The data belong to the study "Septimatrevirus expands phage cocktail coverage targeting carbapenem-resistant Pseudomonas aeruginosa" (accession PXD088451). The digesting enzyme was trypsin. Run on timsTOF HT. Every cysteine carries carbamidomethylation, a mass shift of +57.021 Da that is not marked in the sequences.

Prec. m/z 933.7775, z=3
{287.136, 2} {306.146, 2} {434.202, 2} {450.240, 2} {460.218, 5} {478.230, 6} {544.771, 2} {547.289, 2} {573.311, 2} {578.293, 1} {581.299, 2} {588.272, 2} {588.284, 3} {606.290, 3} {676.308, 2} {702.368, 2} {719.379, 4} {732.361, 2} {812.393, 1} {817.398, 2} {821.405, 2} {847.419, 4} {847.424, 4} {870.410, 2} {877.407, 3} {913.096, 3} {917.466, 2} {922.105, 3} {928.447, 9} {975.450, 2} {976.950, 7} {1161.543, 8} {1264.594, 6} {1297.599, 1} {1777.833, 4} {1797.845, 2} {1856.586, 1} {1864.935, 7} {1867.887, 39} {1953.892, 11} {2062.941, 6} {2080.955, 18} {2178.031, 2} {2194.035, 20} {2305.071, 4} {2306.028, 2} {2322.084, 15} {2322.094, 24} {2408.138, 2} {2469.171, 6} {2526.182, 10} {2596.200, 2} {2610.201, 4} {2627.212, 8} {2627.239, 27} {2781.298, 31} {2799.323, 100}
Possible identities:
1. TATGFQLQSSEFEGLDLEAGHFTEGK | 0.99
Chemical formula: C123H183N31O44
Calculated mass: 2798.3035 Da
Intensity explained: 61%
Backbone bonds with an ion: 13 of 25
Measured neutral mass: 2798.311 Da
Specificity: one end was not made by the enzyme
Stretches of unproven order: T1-A2, S9-F12, E13-D16, A19-H21, F22-E24, G25-K26
Marked peaks: 306.146 [internal-TGF], 434.202 [internal-TGFQ], 460.218 [b5-H2O], 478.230 [b5], 544.771 [y10++], 578.293 [a6], 581.299 [y5], 588.272 [b6-H2O], 606.290 [b6], 719.379 [b7], 847.424 [b8], 975.450 [y9], 976.950 [y18++], 1161.543 [y21++], 1297.599 [b12], 1953.892 [b18], 2062.941 [y19-H2O], 2080.955 [y19], 2194.035 [y20], 2305.071 [y21-NH3], 2322.084 [y21], 2469.171 [y22], 2526.182 [y23], 2596.200 [b24], 2610.201 [y24-NH3], 2627.239 [y24], 2799.323 [prec]